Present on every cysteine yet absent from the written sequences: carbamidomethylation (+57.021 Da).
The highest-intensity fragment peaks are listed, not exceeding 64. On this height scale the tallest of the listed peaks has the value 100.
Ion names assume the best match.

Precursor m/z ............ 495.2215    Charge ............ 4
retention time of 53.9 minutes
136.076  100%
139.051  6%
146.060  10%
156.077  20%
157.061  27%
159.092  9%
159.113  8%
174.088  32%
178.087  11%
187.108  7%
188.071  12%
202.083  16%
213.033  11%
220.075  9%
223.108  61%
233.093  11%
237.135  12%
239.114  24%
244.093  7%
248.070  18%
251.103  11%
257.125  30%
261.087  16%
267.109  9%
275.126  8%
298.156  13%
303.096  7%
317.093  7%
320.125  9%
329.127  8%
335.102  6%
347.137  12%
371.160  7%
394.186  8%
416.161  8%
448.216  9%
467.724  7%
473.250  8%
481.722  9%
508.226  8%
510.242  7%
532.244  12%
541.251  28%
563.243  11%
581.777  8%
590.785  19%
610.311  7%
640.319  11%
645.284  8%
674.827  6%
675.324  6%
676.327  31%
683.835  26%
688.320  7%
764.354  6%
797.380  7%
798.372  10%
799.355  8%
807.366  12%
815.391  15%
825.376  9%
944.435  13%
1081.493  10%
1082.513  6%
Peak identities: 136.076 Y immonium, 159.113 int. SV-CO, 174.088 a2, 187.108 int. SV, 202.083 b2, 220.075 int. SC-CO, 223.108 int. SY-CO, 233.093 int. SY-H2O, 237.135 int. VH, 239.114 y2-H2O, 248.070 int. SC, 251.103 int. SY, 257.125 y2, 267.109 int. HE, 275.126 int. HH, 317.093 int. SCS-H2O, 335.102 int. SCS, 347.137 b3-H2O, 394.186 y3, 508.226 y4, 532.244 y9-H2O^2, 541.251 y9^2, 581.777 y10-H2O^2, 590.785 y10^2, 640.319 y11^2, 645.284 y5, 674.827 y12-H2O^2, 675.324 y12-NH3^2, 683.835 y12^2, 797.380 y7-H2O, 798.372 y7-NH3, 807.366 y14^2, 815.391 y7, 944.435 y8, 1081.493 y9
Interpretation: NSYSCSVVHEGLHNHHT
Conf.: confident
Calculated mass: 1976.8548 Da | Mass error: +1.1 ppm | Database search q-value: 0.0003 | Measured neutral mass: 1976.857 Da

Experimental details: The protein sample was treated with trypsin for digestion. Acquired on Q Exactive HF with HCD.